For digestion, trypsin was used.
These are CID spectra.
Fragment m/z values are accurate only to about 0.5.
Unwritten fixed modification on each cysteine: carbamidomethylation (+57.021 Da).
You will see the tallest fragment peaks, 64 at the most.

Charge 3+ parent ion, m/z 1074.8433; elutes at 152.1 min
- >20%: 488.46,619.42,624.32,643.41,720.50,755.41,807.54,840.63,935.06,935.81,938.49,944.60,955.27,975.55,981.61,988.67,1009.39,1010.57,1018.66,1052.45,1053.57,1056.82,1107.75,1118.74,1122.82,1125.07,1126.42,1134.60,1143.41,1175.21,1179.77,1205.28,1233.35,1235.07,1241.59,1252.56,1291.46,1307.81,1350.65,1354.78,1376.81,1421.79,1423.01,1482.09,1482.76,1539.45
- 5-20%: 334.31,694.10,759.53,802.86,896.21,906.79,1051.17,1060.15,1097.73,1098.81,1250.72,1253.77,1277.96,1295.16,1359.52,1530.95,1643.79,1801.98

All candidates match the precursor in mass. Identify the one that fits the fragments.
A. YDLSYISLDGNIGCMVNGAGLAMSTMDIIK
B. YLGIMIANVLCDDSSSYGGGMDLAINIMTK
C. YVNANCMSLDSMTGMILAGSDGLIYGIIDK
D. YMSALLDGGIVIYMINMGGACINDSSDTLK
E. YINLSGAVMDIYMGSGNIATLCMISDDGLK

A
Series b and y, matched ions: 21 for A, 3 for B, 4 for C, 2 for D and 1 for E.

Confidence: high
Annotated peaks: y4 488.46, y5 619.42, b5-18 624.32, y6 720.50, b6 755.41, y7 807.54, y17^2+ 906.79, y18^2+ 935.06, y8 938.49, b20^2+ 1051.17, b21-18^2+ 1098.81, b21^2+ 1107.75, y10 1122.82, y22^2+ 1134.60, b22^2+ 1143.41, y11 1179.77, y24^2+ 1235.07, b11 1241.59, y12 1250.72, b24^2+ 1252.56, y25^2+ 1291.46, y13 1307.81, b12 1354.78, y14 1421.79, b28^2+ 1482.09, b16 1801.98